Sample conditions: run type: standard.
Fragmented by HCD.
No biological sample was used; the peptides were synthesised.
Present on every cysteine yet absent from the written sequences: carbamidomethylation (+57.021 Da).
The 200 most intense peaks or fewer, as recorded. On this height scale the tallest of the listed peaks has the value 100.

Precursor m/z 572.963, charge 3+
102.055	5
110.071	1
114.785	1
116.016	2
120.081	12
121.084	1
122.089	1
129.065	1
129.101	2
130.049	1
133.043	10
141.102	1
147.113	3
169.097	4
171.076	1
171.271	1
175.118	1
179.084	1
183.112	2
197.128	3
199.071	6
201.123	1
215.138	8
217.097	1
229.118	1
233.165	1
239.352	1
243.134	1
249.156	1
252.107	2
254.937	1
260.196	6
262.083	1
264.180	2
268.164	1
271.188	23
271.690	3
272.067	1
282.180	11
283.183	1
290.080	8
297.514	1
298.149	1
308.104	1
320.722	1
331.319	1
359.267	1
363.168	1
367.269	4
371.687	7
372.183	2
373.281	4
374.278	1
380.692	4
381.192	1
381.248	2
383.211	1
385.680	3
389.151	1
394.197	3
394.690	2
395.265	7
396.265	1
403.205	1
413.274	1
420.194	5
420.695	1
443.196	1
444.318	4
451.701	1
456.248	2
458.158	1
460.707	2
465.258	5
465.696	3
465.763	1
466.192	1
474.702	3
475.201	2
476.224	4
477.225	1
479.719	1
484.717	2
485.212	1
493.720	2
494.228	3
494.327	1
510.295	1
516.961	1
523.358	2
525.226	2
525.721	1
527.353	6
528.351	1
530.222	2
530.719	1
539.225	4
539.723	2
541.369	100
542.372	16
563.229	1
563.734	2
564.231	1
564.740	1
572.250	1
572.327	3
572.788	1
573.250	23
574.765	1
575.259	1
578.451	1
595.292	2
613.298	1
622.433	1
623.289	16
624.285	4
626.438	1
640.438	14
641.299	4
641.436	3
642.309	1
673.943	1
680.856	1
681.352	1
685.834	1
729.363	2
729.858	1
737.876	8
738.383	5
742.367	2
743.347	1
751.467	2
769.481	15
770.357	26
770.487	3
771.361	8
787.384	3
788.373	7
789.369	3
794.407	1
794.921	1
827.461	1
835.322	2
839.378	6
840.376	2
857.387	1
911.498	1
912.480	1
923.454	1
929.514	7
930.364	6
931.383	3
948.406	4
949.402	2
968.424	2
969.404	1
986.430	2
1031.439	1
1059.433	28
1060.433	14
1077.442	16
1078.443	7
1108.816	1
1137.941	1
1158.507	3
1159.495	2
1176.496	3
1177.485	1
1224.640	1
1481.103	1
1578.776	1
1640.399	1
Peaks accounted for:
147.113  y1
260.196  y2
373.281  y3
444.318  y4
541.369  y5
271.188  y5 2+
640.438  y6
320.722  y6 2+
769.481  y7
929.514  y8
465.258  y8 2+
680.856  y11 2+
737.876  y12 2+
794.407  y13 2+
243.134  b2
494.228  b4
641.299  b5
788.373  b6
394.690  b6 2+
948.406  b7
474.702  b7 2+
1077.442  b8
539.225  b8 2+
1176.496  b9
129.101  y1-H2O
122.089  y2-NH3 2+
751.467  y7-H2O
911.498  y8-H2O
912.480  y8-NH3
456.248  y8-H2O 2+
729.363  y12-NH3 2+
476.224  b4-H2O
623.289  b5-H2O
770.357  b6-H2O
385.680  b6-H2O 2+
931.383  b7-NH3
465.696  b7-H2O 2+
1059.433  b8-H2O
530.222  b8-H2O 2+
1158.507  b9-H2O
1159.495  b9-NH3
102.055  a1
215.138  a2
141.102  internal-PA-CO
169.097  internal-PA
197.128  internal-VP
201.123  internal-EV-CO
229.118  internal-EV
252.107  internal-NH
262.083  internal-CE-CO
268.164  internal-VPA
272.067  internal-CE-H2O
282.180  internal-PAL
290.080  internal-CE
308.104  internal-FC
381.248  internal-VPAL
389.151  internal-CEV
395.265  internal-PALL
110.071  imm H
120.081  imm F
133.043  imm C(cam)
121.084  imm F iso1
271.690  y5 2+ iso1
283.183  internal-PAL iso1
396.265  internal-PALL iso1
465.763  y8 2+ iso1
475.201  b7 2+ iso1
477.225  b4-H2O iso1
530.719  b8-H2O 2+ iso1
539.723  b8 2+ iso1
542.372  y5 iso1
641.436  y6 iso1
681.352  y11 2+ iso1
738.383  y12 2+ iso1
770.487  y7 iso1
771.361  b6-H2O iso1
949.402  b7 iso1
1060.433  b8-H2O iso1
1078.443  b8 iso1
Plausible peptides: {"EINHFFCEVPALLK": 0.99}
Modifications: only the fixed ones; Molecular formula: C80H121N19O21S; Calculated mass: 1715.8705 Da; Intensity explained: 74%; Backbone bonds with an ion: 13 of 13; Precursor neutral mass: 1715.867 Da; Order taken from the database: none